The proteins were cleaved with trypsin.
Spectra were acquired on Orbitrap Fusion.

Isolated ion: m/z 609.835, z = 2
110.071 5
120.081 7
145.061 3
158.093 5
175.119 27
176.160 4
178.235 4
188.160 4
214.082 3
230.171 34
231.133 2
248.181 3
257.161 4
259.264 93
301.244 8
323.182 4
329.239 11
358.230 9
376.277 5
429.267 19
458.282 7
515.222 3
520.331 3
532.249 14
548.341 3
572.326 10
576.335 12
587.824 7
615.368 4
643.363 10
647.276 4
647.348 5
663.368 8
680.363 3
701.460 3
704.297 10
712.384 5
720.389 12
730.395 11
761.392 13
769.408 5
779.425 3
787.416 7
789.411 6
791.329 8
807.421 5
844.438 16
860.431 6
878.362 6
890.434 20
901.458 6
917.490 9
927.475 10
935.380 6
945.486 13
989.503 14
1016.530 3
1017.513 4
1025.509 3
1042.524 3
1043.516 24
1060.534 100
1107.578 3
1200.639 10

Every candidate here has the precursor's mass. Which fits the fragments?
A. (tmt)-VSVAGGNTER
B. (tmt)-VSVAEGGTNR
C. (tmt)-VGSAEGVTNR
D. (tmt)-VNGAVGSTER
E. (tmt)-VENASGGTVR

E - (tmt)-VENASGGTVR. Count the b and y ions that match: 3 for A, 3 for B, 4 for C, 3 for D and 12 for E.

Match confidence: 0.99
Explained peaks: y1-NH3 158.09; y1 175.12; intact tag 230.17; y2-NH3 257.16; a1 301.24; b1 329.24; b2 458.28; b3 572.33; a4 615.37; b4 643.36; y7 647.35; b5-H2O 712.38; b5 730.40; y8 761.39; b6-H2O 769.41; b6 787.42; b7 844.44; y9 890.43; a8 917.49; b8-H2O 927.48; b8 945.49
Likely interfering peptide: (tmt)-QAFSGSSGSSGDNQDR [z=3] - b2 429.27; y4 532.25; b3 576.34; y5 647.28; b4 663.37; y6 704.30; b5 720.39; y7 791.33; b6 807.42; y8 878.36; y9 935.38